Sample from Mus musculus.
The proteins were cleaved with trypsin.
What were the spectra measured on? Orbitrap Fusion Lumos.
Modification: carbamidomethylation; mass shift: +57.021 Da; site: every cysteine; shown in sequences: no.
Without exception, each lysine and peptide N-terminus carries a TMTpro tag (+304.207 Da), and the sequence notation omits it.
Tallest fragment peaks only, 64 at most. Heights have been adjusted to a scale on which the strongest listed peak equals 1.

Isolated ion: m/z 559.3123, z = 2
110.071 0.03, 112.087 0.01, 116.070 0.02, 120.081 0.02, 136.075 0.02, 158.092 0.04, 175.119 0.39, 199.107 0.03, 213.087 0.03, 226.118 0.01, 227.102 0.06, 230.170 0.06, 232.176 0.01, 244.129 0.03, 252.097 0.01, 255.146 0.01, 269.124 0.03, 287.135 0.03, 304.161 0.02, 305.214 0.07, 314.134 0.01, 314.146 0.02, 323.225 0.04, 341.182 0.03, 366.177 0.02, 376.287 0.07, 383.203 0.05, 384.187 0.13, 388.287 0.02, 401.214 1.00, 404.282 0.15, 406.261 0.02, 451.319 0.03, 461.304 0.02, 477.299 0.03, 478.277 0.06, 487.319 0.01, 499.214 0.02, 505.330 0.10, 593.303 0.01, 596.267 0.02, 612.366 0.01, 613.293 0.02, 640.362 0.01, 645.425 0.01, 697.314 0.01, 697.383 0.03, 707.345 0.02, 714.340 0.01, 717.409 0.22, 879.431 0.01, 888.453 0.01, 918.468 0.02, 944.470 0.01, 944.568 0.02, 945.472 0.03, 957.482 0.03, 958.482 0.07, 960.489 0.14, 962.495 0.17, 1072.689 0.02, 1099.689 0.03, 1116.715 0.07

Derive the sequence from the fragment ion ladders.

The precursor ion (m/z 559.3123, charge 2+) has a neutral mass of 1116.610 Da.

y-ion series, C-terminus onward, starting at 19.018 (water plus a proton):
y1 175.119: +156.101 = R
y2 304.161: +129.042 = E
y3 401.214: +97.053 = P
y5 613.293: +212.079 = tentatively D + P, order unknown
y6 714.340: +101.047 = T
Last y ion to MH+: 403.28 = V with the terminal +304.21

We read the b series from the N-terminus, starting from a proton (1.007):
b1 404.282: +403.275 = V with the terminal +304.21
b2 505.330: +101.048 = T
b4 717.409: +212.079 = tentatively D + P, order unknown
Final b -> MH+ less water: 382.20 = a stretch that the mass alone does not identify

The steps fix VT{212.079}PER, where a mass stands for residues that they leave open.

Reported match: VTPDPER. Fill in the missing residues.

212.079 Da is PD, whose residues add up to 212.080.
Peptide mass: 1116.610 Da (calculated).

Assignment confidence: 98%
Ions assigned: y3 = 401.214; y1 = 175.119; b4 = 717.409; b1 = 404.282; y3-NH3 = 384.187; b2 = 505.330; cleaved tag = 305.214; a1 = 376.287; PE internal = 227.102; y3-H2O = 383.203; y1-NH3 = 158.092; TP internal = 199.107; y2-NH3 = 287.135; PD internal = 213.087; y5-NH3 = 596.267; y2 = 304.161; y5 = 613.293; y4-NH3 = 499.214; y6 = 714.340; R-NH3 immonium = 112.087; b2-H2O = 487.319; TPD internal = 314.134; y6-NH3 = 697.314